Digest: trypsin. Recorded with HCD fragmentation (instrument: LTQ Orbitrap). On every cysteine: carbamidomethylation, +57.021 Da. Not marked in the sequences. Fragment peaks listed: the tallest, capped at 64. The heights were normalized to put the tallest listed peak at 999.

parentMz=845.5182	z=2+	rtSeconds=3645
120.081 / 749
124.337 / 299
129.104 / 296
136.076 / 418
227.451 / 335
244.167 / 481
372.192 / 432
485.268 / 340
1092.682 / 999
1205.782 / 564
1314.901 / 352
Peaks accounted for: y1-H2O at 129.104, y2 at 244.167, b6 at 485.268, y10 at 1092.682, y11 at 1205.782
Interpretation: IASGGVLPNIQAVLLPK - 60%
Measured neutral mass: 1689.022 Da